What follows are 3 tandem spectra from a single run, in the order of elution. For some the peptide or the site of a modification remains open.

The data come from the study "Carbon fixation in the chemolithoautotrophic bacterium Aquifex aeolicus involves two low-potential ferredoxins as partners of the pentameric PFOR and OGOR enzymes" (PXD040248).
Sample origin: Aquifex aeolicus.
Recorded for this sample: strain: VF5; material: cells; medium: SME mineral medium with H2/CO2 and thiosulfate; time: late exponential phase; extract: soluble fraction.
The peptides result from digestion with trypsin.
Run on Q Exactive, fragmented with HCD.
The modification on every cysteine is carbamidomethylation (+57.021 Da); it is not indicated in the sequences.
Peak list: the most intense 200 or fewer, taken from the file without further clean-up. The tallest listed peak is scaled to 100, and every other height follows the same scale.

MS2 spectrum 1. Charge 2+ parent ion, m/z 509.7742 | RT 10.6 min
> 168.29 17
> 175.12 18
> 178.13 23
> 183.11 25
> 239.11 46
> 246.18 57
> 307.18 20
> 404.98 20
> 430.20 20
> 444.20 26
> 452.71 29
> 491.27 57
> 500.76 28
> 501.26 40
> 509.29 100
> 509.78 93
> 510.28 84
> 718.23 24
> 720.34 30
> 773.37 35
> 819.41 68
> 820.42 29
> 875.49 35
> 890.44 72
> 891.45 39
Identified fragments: y8 890.44, y7 819.41, y2 246.18, precursor-NH3++ 501.26, y8 isotope 891.45, b7 773.37, y6 720.34, y7 isotope 820.42, precursor-H2O++ 500.76, b2-NH3 183.11
Best match: KAVEESEVK
Certainty: 0.90
Could also be: n/a
Precursor error: -0.4 ppm
Explained intensity: 41%
Organism: Aquifex aeolicus
Order not fixed by the main ion series: E4-E7, V8-K9

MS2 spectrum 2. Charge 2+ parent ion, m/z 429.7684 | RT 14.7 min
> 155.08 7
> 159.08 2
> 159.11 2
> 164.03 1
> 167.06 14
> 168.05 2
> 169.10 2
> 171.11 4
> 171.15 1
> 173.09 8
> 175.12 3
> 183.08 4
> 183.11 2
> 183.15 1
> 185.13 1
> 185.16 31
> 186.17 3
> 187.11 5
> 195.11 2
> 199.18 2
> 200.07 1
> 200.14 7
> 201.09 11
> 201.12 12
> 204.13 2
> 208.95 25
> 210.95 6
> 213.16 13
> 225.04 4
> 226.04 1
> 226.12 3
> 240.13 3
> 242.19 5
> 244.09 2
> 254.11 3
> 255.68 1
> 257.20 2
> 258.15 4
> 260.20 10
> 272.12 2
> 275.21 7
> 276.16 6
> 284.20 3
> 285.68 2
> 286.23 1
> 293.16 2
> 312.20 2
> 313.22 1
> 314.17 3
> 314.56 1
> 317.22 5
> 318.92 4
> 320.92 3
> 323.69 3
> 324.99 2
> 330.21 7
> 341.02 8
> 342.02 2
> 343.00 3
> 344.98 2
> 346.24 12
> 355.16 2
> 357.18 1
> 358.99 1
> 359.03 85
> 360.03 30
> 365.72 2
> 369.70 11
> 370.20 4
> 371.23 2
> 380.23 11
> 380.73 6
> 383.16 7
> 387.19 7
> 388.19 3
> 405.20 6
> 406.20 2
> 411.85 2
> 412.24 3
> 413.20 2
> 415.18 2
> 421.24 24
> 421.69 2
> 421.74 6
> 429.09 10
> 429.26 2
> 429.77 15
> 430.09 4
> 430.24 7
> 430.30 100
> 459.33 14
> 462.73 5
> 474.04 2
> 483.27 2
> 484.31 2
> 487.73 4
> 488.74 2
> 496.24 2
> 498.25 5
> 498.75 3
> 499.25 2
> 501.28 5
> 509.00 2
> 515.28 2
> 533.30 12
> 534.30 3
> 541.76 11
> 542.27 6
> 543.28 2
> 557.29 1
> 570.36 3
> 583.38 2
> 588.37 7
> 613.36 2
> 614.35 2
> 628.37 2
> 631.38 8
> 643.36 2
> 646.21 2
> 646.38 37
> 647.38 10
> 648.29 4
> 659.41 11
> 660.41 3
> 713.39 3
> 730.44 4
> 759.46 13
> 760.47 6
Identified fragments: y5 646.38, a2 185.16, precursor++ 429.77, y6 759.46, b2 213.16, y4 533.30, y6++ 380.23, y5 isotope 647.38, y3-H2O 387.19, y3 405.20, y6++ isotope 380.73, y2 276.16, y2-H2O 258.15, a2 isotope 186.17, y4 isotope 534.30, y5++ 323.69, y6-H2O++ 371.23, y5-H2O 628.37, int. LLKE 484.31, b5 583.38, y3 isotope 406.20, y4-H2O 515.28
Best match: VLLKEEK
Certainty: 0.70
Could also be: n/a

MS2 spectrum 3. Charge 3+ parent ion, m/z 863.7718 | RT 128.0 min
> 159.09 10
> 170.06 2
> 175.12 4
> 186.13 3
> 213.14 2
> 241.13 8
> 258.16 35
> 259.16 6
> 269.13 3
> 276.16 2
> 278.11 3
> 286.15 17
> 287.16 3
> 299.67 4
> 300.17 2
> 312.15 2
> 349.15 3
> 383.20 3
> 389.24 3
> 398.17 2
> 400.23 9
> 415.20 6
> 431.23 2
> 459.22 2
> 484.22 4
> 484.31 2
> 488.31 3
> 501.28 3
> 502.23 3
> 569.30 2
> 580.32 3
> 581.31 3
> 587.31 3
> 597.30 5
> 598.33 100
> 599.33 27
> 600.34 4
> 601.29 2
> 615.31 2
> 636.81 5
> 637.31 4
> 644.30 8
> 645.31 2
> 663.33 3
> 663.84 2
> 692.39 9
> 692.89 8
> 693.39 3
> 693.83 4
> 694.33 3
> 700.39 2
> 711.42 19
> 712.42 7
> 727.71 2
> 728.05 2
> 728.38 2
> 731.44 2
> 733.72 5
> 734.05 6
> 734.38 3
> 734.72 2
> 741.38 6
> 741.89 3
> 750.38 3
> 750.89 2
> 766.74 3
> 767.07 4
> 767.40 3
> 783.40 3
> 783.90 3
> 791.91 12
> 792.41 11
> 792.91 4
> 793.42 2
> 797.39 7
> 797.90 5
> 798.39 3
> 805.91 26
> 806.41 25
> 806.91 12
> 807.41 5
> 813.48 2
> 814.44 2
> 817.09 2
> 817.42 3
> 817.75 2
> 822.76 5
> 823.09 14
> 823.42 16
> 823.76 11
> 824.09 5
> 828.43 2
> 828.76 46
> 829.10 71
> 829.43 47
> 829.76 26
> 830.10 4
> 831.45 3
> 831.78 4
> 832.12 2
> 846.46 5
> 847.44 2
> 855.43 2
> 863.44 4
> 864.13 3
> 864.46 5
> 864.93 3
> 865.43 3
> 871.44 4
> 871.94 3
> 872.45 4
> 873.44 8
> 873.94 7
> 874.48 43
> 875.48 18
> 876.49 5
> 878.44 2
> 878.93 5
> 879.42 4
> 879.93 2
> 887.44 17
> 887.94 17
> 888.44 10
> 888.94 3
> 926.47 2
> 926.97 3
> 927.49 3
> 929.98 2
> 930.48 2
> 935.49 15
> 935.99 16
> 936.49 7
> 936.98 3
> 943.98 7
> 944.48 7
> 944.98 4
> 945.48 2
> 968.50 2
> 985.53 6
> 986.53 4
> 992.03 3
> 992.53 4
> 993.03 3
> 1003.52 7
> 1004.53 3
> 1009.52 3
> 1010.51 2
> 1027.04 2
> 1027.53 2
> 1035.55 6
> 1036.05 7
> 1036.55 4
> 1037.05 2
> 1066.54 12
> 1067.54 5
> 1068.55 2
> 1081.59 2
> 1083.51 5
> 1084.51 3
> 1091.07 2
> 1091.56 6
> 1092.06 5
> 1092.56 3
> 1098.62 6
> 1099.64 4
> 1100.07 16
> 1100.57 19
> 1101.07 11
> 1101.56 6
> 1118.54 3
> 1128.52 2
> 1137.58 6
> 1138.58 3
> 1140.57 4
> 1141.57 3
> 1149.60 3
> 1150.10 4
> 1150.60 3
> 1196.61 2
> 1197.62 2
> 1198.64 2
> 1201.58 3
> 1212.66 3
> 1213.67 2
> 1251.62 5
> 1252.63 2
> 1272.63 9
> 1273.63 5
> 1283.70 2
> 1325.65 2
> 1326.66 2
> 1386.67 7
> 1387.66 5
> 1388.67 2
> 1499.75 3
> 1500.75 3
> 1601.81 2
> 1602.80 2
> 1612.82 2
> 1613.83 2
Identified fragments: nothing assigned
Best match: no peptide assigned